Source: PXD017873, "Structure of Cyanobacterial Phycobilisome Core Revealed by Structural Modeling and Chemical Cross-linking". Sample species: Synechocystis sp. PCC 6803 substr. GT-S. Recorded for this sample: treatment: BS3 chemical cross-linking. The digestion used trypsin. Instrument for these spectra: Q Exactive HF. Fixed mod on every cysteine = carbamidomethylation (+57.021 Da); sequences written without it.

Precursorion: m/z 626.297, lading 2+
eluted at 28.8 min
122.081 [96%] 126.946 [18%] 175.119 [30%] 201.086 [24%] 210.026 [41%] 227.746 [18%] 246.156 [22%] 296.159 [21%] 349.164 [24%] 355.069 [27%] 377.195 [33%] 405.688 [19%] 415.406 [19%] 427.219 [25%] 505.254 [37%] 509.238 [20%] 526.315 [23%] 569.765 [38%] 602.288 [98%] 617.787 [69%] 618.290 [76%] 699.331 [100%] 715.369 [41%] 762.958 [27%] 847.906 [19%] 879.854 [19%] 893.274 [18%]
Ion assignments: y1 at 175.119, y2 at 246.156, y3 at 377.195, y4 at 505.254, y6 at 699.331, b3 at 296.159, y7-17(2+) at 405.688, prec-17(2+) at 617.787, prec-17(2+)+i at 618.290
Peptide call: (pyro)-QLAEQGHQMAR (0.99)
PTMs: cyclisation to pyroglutamate on the N-terminus; Molecular formula: C51H82N18O17S; Monoisotopic mass: 1250.5826 Da; Explained intensity: 41%; Bond coverage: 6 of 10; Measured neutral mass: 1250.579 Da